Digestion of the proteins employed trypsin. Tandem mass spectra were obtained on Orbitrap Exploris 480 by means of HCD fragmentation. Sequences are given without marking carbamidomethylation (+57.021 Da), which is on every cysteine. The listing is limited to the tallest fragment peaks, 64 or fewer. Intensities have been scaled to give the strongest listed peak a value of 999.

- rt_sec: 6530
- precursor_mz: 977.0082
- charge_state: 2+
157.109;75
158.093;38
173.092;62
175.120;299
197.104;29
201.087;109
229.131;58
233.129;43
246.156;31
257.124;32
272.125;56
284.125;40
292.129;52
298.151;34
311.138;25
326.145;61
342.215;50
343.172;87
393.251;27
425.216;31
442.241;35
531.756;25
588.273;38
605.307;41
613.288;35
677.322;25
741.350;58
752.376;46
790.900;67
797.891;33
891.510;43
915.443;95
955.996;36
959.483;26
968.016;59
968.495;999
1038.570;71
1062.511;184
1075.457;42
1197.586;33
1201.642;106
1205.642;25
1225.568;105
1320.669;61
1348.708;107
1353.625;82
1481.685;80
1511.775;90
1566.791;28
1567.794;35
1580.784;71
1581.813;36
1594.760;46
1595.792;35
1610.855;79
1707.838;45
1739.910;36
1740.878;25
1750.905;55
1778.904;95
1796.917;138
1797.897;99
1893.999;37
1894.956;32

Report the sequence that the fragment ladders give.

Taking the precursor at m/z 977.0082 with its charge of 2+, we get a neutral mass of 1952.002 Da.

The y ions, taken from the C-terminus, build up from water plus a proton (19.018):
y1 175.120: +156.102 = R
y2 246.156: +71.036 = A
y? 891.510: +645.354 = unidentified residues
y? 1038.570: +147.060 = F
y? 1201.642: +163.072 = Y
y? 1348.708: +147.066 = F
y? 1511.775: +163.067 = Y
y? 1610.855: +99.080 = V
y? 1739.910: +129.055 = E
y? 1796.917: +57.007 = G
MH+ minus the last y ion: 156.09 = R

In the b series, reading runs from the N-terminus and begins at a proton (1.007):
b? 343.172: +342.165 = possibly R + W (order not shown)
b? 442.241: +99.069 = V
b? 605.307: +163.066 = Y
b? 752.376: +147.069 = F
b? 915.443: +163.067 = Y
b? 1062.511: +147.068 = F
b? 1225.568: +163.057 = Y
b? 1353.625: +128.057 = Q
b? 1481.685: +128.060 = Q
b? 1594.760: +113.075 = L/I
b? 1707.838: +113.078 = L/I
Going from the last b ion to the whole peptide (MH+ minus water): 227.16 = possibly K + V (order not shown)

Result: RGEVYFYFYQQLLAR, 1951.994 Da (calculated). The mass differences alone cannot distinguish L from I.

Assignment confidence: 99%
Ion assignments:
* 157.109 = y1-H2O
* 158.093 = y1-NH3
* 175.120 = y1
* 197.104 = b2-NH3
* 229.131 = y2-NH3
* 246.156 = y2
* 257.124 = internal-QQ
* 292.129 = internal-YQ
* 311.138 = internal-YF
* 326.145 = b3-NH3
* 342.215 = y3-NH3
* 343.172 = b3
* 425.216 = b4-NH3
* 442.241 = b4
* 531.756 = b8²⁺
* 588.273 = b5-NH3
* 605.307 = b5
* 613.288 = b9²⁺
* 677.322 = b10²⁺
* 741.350 = b11²⁺
* 752.376 = b6
* 797.891 = b12²⁺
* 891.510 = y7
* 915.443 = b7
* 968.016 = precursor-H2O²⁺
* 968.495 = precursor-NH3²⁺
* 1038.570 = y8
* 1062.511 = b8
* 1201.642 = y9
* 1225.568 = b9
* 1348.708 = y10
* 1353.625 = b10
* 1481.685 = b11
* 1511.775 = y11
* 1594.760 = b12
* 1610.855 = y12
* 1707.838 = b13
* 1739.910 = y13
* 1750.905 = a14
* 1778.904 = b14
* 1796.917 = y14